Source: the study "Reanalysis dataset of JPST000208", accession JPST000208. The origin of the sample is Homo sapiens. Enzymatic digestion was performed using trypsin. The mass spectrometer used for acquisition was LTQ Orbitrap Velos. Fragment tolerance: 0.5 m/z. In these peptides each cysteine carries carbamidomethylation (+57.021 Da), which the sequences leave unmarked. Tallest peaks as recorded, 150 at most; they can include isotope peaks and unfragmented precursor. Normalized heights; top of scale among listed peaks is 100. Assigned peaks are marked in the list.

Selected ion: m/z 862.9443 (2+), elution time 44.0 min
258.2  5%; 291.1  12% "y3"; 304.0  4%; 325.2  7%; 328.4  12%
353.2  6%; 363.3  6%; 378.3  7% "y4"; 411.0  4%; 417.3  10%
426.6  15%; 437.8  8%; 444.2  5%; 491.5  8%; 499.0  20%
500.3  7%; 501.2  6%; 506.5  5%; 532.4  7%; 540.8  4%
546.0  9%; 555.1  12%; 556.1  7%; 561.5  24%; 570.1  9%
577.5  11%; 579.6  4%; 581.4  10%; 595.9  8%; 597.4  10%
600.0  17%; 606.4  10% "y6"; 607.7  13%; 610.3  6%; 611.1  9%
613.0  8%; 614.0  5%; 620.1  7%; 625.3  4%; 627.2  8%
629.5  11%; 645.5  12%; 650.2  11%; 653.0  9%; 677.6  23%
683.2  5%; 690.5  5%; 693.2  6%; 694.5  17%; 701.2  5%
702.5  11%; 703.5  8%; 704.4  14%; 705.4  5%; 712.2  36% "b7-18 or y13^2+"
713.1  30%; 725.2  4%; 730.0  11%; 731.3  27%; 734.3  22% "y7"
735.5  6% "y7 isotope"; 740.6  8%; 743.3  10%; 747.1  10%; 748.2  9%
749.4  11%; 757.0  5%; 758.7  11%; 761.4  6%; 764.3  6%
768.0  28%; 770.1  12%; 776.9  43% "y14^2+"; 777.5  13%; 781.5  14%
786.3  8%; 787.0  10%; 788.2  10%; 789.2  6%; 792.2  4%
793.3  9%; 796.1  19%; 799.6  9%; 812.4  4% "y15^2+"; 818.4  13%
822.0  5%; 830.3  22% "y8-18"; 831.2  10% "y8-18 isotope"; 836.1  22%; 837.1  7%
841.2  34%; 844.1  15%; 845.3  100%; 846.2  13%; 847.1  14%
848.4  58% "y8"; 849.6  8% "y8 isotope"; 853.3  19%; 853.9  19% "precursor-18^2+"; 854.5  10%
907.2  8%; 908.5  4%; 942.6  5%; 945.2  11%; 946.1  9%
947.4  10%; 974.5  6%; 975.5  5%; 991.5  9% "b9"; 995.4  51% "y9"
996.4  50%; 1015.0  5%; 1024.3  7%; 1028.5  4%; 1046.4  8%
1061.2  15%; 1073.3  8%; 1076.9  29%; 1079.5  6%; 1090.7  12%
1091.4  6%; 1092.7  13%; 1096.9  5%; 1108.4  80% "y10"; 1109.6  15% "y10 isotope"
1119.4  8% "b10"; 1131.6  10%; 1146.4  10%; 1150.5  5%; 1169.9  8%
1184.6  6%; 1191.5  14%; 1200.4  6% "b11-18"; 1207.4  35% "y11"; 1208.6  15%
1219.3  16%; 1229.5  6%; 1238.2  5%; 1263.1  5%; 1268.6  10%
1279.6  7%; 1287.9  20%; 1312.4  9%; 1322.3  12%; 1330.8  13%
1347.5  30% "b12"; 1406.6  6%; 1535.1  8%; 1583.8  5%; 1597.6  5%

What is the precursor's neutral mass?
M = (m/z − 1.00728) × 2 = 1723.874 Da.

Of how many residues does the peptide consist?
The peptide has 16 residues.

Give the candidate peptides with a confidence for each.
TAETDVLFNKVESSGK
P(correct): 99%
Next best: none close

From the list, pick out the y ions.
y3, y4, y6, y7, y8, y9, y10, y11, y14 and y15.

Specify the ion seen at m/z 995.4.
Peak m/z 995.4 -> y9: the last 9 residues (FNKVESSGK), charge 1+.